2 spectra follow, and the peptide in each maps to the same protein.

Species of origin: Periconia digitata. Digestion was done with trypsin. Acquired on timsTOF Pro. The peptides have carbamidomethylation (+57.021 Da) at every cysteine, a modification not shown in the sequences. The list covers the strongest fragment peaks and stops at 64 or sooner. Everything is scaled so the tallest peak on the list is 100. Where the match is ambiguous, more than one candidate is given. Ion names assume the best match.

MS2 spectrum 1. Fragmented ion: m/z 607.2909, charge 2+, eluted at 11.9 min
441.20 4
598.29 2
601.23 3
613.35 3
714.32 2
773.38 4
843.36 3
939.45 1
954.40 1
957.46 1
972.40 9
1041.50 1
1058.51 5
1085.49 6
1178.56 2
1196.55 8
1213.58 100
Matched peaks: p 1213.58, y8 972.40, y9 1085.49, b9 1058.51, y4 441.20, b6 773.38, y5 601.23, y7 843.36, b5 613.35, y6 714.32, p-H2O++ 598.29, y8-H2O 954.40, b8 957.46, b8-H2O 939.45
Suggested sequence: KLEELCPSTH, 0.99

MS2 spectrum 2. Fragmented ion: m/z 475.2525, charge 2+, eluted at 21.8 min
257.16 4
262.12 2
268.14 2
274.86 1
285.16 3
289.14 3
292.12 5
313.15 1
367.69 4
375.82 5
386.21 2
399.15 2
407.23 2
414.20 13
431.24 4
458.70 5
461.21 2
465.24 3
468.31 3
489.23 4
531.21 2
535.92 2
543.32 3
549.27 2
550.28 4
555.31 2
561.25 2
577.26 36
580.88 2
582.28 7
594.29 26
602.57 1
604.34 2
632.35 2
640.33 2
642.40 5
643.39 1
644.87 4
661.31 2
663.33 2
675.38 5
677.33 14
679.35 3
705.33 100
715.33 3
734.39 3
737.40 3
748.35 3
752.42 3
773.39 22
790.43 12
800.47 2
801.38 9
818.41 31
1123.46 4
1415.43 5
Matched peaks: b5 705.33, b4 577.26, b6 818.41, a5 677.33, b3 414.20, b6-NH3 801.38, internal YQ 292.12, b4++ 289.14, b2 285.16, b2-NH3 268.14, a4 549.27, a3 386.21
Suggested sequence: RQEYQLL, 0.90

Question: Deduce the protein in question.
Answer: Eukaryotic translation initiation factor 5A (PDIGIT_LOCUS4281, A0A9W4UBJ8).

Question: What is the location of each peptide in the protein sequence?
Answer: KLEELCPSTH (72-81), RQEYQLL (90-96).

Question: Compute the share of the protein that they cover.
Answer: 17 of 162 amino acid residues (10%).